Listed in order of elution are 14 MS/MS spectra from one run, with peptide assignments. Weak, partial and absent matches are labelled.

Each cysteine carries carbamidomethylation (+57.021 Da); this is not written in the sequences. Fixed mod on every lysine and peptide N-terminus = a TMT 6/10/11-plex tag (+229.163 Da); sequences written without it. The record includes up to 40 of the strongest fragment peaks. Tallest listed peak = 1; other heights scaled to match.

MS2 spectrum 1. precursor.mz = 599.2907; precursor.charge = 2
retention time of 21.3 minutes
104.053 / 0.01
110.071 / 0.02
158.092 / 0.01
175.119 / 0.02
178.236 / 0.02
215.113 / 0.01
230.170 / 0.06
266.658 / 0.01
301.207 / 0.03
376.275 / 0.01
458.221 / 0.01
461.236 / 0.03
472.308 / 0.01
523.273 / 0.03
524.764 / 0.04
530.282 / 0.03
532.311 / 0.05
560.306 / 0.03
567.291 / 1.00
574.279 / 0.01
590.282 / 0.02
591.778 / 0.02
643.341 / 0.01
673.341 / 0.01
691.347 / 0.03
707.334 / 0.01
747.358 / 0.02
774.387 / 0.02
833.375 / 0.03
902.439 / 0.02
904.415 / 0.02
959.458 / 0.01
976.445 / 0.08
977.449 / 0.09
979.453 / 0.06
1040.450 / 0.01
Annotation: {"104.053": "imm(M)", "158.092": "y1-NH3", "175.119": "y1", "215.113": "y2-NH3", "230.170": "tag ion", "301.207": "b1", "461.236": "b2", "532.311": "a3", "560.306": "b3", "567.291": "precursor-CH4SO^2+", "574.279": "y5-CH4SO", "590.282": "precursor-H2O^2+", "673.341": "b4-H2O", "691.347": "b4", "774.387": "b5-CH4SO", "833.375": "y7-CH4SO", "902.439": "b6-CH4SO", "959.458": "b7-CH4SO"}
Candidate sequences:
  ACVMM(ox)QGR (prob. 65%)
  ACVM(ox)MQGR (prob. 25%)
Species: Felis catus
Measured neutral mass: 1196.567 Da

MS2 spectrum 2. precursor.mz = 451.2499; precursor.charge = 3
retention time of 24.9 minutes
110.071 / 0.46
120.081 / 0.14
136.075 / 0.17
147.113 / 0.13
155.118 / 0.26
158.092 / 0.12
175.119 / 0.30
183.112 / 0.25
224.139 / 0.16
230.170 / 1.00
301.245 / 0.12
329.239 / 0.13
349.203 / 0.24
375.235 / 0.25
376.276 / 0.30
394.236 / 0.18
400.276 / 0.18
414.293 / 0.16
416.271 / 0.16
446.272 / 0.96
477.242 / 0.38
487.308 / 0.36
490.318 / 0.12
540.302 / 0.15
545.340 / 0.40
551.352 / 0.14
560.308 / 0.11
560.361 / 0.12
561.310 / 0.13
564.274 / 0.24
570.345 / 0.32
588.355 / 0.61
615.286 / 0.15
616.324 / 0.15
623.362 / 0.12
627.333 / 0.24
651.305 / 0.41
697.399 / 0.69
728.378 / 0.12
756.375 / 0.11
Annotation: {"158.092": "y1-NH3", "175.119": "y1", "230.170": "tag ion", "301.245": "a1", "329.239": "b1", "416.271": "b2", "477.242": "y5", "487.308": "b3", "560.361": "a4", "564.274": "y6", "570.345": "b4-H2O", "588.355": "b4", "651.305": "y7"}
Candidate sequences:
  VSATLSSGSASR (prob. 99%)
Modified residues: only the fixed ones
Chemical formula: C52[13C]4H99N16[15N]O21
Matched intensity: 40%
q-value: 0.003
Species: Felis catus
Measured neutral mass: 1350.728 Da

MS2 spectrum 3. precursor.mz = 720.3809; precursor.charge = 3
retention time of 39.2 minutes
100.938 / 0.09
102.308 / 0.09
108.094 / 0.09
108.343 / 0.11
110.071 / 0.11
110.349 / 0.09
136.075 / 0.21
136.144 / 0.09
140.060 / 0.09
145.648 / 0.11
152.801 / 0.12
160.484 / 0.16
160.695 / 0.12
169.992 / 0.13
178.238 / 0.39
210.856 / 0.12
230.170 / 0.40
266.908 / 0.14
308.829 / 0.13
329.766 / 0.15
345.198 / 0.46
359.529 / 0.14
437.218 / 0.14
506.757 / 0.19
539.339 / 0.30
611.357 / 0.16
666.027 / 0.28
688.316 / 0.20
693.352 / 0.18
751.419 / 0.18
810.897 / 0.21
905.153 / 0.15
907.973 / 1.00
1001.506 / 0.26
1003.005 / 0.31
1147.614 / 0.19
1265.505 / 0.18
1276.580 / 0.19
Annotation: {"110.071": "imm(H)", "136.075": "imm(Y)", "230.170": "tag ion", "345.198": "b1", "506.757": "b6^2+", "539.339": "y2", "693.352": "b4", "751.419": "y4", "810.897": "b12^2+", "907.973": "y13^2+", "1147.614": "y8"}
Candidate sequences:
  DPNHYRPEGLPDKY (prob. 90%)
Modified residues: only the fixed ones
Chemical formula: C92[13C]8H149N23[15N]2O28
Matched intensity: 45%
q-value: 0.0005
Species: Felis catus
Measured neutral mass: 2158.121 Da

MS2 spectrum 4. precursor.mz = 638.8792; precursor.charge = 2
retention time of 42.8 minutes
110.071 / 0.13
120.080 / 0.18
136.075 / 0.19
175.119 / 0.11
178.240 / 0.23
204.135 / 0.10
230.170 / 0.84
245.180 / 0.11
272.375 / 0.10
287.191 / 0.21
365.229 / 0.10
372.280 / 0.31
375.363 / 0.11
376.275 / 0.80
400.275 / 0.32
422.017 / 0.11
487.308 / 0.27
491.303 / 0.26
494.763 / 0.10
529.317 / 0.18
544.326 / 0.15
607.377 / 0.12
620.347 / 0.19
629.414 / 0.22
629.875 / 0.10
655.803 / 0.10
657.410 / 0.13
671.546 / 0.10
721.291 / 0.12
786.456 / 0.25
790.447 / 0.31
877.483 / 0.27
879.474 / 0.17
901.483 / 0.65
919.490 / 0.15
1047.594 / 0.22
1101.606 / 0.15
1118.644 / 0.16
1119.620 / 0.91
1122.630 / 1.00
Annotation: {"230.170": "tag ion", "287.191": "b1", "372.280": "a2", "376.275": "y1", "400.275": "b2", "487.308": "b3", "491.303": "y2", "544.326": "b4", "620.347": "y3", "629.414": "a5", "629.875": "precursor-H2O^2+", "657.410": "b5", "786.456": "b6", "790.447": "y5", "877.483": "y6", "901.483": "b7"}
Candidate sequences:
  GISGIEDK (prob. 99%)
Modified residues: only the fixed ones
Chemical formula: C50[13C]8H99N11[15N]2O18
Matched intensity: 52%
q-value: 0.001
Species: Felis catus
Measured neutral mass: 1275.744 Da

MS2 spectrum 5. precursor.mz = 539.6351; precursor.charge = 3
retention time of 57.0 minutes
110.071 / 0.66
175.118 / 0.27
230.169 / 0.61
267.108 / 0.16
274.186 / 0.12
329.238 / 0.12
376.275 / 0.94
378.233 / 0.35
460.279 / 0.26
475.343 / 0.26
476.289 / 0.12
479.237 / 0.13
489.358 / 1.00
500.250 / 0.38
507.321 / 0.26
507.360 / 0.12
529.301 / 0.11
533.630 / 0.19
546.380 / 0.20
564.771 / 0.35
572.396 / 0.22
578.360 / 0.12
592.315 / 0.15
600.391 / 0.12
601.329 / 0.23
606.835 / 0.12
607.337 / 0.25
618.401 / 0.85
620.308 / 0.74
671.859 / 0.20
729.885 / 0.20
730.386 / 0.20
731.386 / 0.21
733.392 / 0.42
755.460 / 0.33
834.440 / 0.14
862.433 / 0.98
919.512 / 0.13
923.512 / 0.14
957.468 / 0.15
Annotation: {"110.071": "imm(H)", "230.169": "tag ion", "267.108": "internal EH", "329.238": "b1", "376.275": "y1", "378.233": "y4^2+", "460.279": "b2", "489.358": "y2", "500.250": "b6^2+", "533.630": "precursor-H2O^3+", "564.771": "b7^2+", "592.315": "a3", "600.391": "y3-H2O", "618.401": "y3", "620.308": "b3", "733.392": "b4", "755.460": "y4", "834.440": "a5", "862.433": "b5"}
Candidate sequences:
  VMCIEHEIK (prob. 99%)
Modified residues: only the fixed ones
Chemical formula: C65[13C]8H123N15[15N]2O19S2
Matched intensity: 70%
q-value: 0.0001
Species: Felis catus
Measured neutral mass: 1615.883 Da

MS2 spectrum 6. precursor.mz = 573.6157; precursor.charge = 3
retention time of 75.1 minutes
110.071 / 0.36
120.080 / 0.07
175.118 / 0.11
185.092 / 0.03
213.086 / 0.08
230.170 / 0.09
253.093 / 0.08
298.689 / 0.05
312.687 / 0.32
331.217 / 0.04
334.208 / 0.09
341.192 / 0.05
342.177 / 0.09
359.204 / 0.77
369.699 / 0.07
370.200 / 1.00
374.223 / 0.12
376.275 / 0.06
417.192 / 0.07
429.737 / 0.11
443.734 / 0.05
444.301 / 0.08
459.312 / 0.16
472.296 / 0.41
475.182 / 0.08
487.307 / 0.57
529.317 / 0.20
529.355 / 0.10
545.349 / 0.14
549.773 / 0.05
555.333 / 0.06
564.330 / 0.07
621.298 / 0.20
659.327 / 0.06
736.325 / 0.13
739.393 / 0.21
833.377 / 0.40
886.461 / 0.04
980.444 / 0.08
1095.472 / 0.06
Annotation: {"110.071": "imm(H)", "120.080": "imm(F)", "175.118": "y1", "185.092": "internal PS", "213.086": "internal PD", "230.170": "tag ion", "253.093": "internal HD", "312.687": "b4^2+", "341.192": "y3-H2O", "342.177": "y3-NH3", "359.204": "y3", "370.200": "b5^2+", "374.223": "b2", "417.192": "y7^2+", "443.734": "b6^2+", "459.312": "a3", "475.182": "internal DFPD", "487.307": "b3", "549.773": "b8^2+", "621.298": "y5", "736.325": "y6", "739.393": "b5", "833.377": "y7", "886.461": "b6", "980.444": "y8", "1095.472": "y9"}
Candidate sequences:
  GSIHDFPDFDPSR (prob. 99%)
Modified residues: only the fixed ones
Chemical formula: C74[13C]4H112N19[15N]O24
Matched intensity: 78%
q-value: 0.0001
Species: Felis catus
Measured neutral mass: 1717.825 Da

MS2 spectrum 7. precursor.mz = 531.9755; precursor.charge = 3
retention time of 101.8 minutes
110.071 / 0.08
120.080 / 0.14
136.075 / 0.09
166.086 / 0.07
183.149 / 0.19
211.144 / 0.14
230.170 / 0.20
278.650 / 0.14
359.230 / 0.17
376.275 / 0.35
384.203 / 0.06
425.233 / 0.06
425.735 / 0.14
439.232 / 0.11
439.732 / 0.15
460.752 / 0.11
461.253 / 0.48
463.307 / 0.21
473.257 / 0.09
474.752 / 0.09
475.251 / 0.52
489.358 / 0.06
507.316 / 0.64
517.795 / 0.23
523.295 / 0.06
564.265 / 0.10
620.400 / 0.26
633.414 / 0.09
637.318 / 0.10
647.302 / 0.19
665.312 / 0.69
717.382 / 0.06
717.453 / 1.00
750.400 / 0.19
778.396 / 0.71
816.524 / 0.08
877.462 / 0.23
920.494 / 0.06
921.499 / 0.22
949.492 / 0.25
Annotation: {"183.149": "internal PL-CO", "211.144": "internal PL", "230.170": "tag ion", "359.230": "y4^2+", "376.275": "y1", "507.316": "y2", "564.265": "b3", "620.400": "y3", "637.318": "a4", "647.302": "b4-H2O", "665.312": "b4", "717.453": "y4", "750.400": "a5", "778.396": "b5", "816.524": "y5", "877.462": "b6"}
Candidate sequences:
  SSCTIVPLMK (prob. 99%)
Modified residues: only the fixed ones
Chemical formula: C64[13C]8H126N14[15N]2O19S2
Matched intensity: 60%
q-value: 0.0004
Species: Felis catus
Measured neutral mass: 1592.905 Da

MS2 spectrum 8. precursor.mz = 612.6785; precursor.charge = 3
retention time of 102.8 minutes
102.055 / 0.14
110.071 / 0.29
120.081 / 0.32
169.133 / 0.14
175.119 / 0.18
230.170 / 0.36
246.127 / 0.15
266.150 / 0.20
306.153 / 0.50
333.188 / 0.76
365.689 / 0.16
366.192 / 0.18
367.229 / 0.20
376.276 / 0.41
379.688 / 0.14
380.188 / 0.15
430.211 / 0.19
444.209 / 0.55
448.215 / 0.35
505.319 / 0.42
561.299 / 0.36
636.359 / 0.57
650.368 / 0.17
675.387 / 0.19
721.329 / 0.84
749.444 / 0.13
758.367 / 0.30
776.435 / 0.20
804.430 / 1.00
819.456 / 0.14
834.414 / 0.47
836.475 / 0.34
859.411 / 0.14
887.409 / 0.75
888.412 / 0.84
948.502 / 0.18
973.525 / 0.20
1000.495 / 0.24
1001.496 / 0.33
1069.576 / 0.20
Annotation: {"102.055": "imm(E)", "230.170": "tag ion", "376.276": "y1", "505.319": "y2", "636.359": "y3", "675.387": "b5", "749.444": "y4", "776.435": "a6", "804.430": "b6", "819.456": "y5-NH3", "836.475": "y5", "1069.576": "b9-H2O"}
Candidate sequences:
  GLTSSEPVSIMEK (prob. 99%)
Modified residues: only the fixed ones
Chemical formula: C74[13C]8H140N16[15N]2O26S
Matched intensity: 31%
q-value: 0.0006
Species: Felis catus
Measured neutral mass: 1835.014 Da

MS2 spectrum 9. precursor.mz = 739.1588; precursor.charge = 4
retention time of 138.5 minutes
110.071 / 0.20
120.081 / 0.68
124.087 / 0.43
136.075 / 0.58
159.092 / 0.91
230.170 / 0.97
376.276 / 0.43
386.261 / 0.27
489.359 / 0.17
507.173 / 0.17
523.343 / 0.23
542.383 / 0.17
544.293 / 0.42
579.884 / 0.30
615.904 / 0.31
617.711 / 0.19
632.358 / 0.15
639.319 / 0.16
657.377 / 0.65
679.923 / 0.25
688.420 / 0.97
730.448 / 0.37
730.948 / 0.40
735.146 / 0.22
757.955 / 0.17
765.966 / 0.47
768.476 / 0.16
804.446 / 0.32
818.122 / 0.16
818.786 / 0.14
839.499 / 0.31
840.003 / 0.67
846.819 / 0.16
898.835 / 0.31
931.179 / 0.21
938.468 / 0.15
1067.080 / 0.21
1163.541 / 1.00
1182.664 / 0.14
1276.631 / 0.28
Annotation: {"120.081": "imm(F)", "230.170": "tag ion", "376.276": "y1", "507.173": "internal FEDD", "523.343": "y5^2+", "542.383": "internal AIK", "544.293": "b3", "579.884": "y6^2+", "657.377": "b4", "679.923": "y8^2+", "688.420": "y4", "730.448": "y9^2+", "730.948": "y9^2+ iso1", "765.966": "y10^2+", "804.446": "b5", "839.499": "y11^2+", "1067.080": "y15-NH3^2+", "1163.541": "b8", "1276.631": "b9"}
Candidate sequences:
  AQDIFEDDIFATEAIKPSQK (prob. 99%)
Modified residues: only the fixed ones
Chemical formula: C125[13C]12H216N27[15N]3O41
Matched intensity: 59%
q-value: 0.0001
Species: Felis catus
Measured neutral mass: 2952.606 Da

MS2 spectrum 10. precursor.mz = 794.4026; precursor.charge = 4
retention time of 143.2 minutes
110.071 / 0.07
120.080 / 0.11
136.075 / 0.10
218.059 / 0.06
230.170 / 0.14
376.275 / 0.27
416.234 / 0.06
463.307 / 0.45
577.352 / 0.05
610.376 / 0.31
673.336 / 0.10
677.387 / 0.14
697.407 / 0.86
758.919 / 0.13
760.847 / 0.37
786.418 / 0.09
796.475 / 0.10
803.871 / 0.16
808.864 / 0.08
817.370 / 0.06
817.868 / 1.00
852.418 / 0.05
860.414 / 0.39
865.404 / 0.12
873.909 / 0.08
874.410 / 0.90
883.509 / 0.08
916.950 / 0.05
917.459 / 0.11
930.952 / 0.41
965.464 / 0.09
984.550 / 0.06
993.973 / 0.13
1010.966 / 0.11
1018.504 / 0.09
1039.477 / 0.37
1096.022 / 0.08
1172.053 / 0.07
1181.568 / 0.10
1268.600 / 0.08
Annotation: {"110.071": "imm(H)", "120.080": "imm(F)", "136.075": "imm(Y)", "218.059": "internal CG", "230.170": "tag ion", "376.275": "y1", "416.234": "b2", "463.307": "y2", "610.376": "y3", "673.336": "b4", "697.407": "y4", "760.847": "b11^2+", "786.418": "b5", "796.475": "y5", "808.864": "b12-H2O^2+", "817.868": "b12^2+", "865.404": "b13-H2O^2+", "874.410": "b13^2+", "883.509": "y6", "917.459": "b6", "930.952": "b14^2+", "984.550": "y7", "1010.966": "b15^2+", "1018.504": "b7", "1039.477": "b16^2+", "1096.022": "b17^2+", "1181.568": "b8", "1268.600": "b9"}
Candidate sequences:
  ADQELMTYSHDNIICGITSVSFSK (prob. 99%)
Modified residues: only the fixed ones
Chemical formula: C132[13C]8H222N32[15N]2O45S2
Matched intensity: 83%
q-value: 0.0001
Species: Felis catus
Measured neutral mass: 3173.581 Da

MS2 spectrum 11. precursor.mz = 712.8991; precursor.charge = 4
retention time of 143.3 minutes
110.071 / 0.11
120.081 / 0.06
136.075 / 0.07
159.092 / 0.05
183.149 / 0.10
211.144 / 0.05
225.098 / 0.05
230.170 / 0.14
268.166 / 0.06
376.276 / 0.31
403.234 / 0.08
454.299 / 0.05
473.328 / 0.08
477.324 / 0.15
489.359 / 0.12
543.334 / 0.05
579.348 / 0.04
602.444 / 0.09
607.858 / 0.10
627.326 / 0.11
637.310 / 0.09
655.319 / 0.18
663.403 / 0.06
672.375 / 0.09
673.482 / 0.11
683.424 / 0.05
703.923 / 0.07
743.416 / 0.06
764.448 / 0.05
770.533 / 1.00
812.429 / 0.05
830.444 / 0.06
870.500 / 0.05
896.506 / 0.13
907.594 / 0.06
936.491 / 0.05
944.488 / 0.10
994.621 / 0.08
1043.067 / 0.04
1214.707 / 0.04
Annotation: {"159.092": "imm(W)", "230.170": "tag ion", "376.276": "y1", "477.324": "y2", "543.334": "b3", "663.403": "y3", "672.375": "b4", "683.424": "internal PVKE", "743.416": "b5", "764.448": "y4", "812.429": "y17^3+", "830.444": "b6", "870.500": "b12^2+", "896.506": "y11^2+", "944.488": "b7", "1043.067": "b15^2+"}
Candidate sequences:
  ALEEASNLPVKEVMDTWTK (prob. 99%)
Modified residues: only the fixed ones
Chemical formula: C119[13C]12H213N26[15N]3O38S
Matched intensity: 34%
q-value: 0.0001
Species: Felis catus
Measured neutral mass: 2847.567 Da

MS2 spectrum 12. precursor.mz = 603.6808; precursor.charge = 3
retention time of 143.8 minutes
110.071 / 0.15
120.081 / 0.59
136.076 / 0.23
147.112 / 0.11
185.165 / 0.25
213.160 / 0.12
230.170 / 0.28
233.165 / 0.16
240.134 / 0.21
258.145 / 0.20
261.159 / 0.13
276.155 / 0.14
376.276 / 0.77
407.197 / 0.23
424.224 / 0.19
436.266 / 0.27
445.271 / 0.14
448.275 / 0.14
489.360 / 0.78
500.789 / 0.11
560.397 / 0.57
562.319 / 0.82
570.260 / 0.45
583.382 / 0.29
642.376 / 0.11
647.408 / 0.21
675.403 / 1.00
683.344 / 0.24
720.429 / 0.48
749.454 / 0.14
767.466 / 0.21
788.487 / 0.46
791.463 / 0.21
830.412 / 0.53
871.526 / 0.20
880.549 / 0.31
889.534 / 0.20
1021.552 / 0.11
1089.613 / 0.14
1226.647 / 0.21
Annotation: {"120.081": "imm(F)", "230.170": "tag ion", "376.276": "y1", "448.275": "b2", "489.360": "y2", "560.397": "y3", "562.319": "b3", "647.408": "a4", "675.403": "b4", "720.429": "y4", "788.487": "b5", "791.463": "y5", "871.526": "b6-H2O", "889.534": "b6", "1021.552": "y7", "1089.613": "b8"}
Candidate sequences:
  FANILTEACALK (prob. 99%)
Modified residues: only the fixed ones
Chemical formula: C76[13C]8H139N17[15N]2O22S
Matched intensity: 58%
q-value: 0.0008
Species: Felis catus
Measured neutral mass: 1808.021 Da

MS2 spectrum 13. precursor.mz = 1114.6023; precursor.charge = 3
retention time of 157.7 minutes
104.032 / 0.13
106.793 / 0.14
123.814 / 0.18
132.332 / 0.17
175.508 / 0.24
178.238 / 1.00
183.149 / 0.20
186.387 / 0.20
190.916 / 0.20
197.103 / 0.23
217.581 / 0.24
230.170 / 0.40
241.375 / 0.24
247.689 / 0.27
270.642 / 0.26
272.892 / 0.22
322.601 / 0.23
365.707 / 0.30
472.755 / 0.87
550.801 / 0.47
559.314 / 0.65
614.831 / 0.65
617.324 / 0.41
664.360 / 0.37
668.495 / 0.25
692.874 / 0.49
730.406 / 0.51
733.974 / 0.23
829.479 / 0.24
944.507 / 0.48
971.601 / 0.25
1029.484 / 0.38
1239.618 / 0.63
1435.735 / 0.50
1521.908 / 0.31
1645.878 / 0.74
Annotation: {"230.170": "tag ion", "365.707": "b4^2+", "472.755": "b6^2+", "550.801": "b8^2+", "614.831": "b9^2+", "617.324": "b3", "664.360": "b10^2+", "692.874": "b11^2+", "730.406": "b4", "829.479": "b5", "944.507": "b6", "1029.484": "y9", "1239.618": "y11", "1435.735": "y13", "1645.878": "y15"}
Candidate sequences:
  YSHLVDVGQVGVNVPIPVPLPMFSFTGSR (prob. 90%)
Modified residues: only the fixed ones
Chemical formula: C152[13C]4H242N37[15N]O41S
Matched intensity: 56%
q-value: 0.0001
Species: Felis catus
Measured neutral mass: 3340.785 Da

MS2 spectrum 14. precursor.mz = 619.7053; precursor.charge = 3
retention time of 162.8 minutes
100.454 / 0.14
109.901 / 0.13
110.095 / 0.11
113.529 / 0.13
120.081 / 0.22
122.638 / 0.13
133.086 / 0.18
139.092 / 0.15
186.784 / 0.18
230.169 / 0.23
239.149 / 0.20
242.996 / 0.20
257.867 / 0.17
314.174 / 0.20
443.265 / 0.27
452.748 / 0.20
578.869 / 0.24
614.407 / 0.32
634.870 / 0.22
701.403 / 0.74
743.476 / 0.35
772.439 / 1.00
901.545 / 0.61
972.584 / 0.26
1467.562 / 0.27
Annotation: {"230.169": "tag ion", "701.403": "b5", "743.476": "y6", "772.439": "b6", "901.545": "y8", "972.584": "y9"}
Candidate sequences:
  AVSVDALASALQLLTR (prob. 90%)
Modified residues: only the fixed ones
Chemical formula: C79[13C]4H146N21[15N]O25
Matched intensity: 47%
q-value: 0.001
Species: Felis catus
Measured neutral mass: 1856.094 Da

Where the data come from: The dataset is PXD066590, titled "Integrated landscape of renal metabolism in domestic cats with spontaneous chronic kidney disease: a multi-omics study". Species sampled: Felis catus. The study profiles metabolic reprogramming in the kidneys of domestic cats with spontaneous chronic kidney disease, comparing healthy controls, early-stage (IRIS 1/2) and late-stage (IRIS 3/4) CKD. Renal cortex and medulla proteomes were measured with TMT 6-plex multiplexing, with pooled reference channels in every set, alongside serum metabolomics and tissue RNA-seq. Conditions of this sample: material: kidney medulla. The proteins underwent trypsin digestion. Source instrument: Orbitrap Fusion Lumos.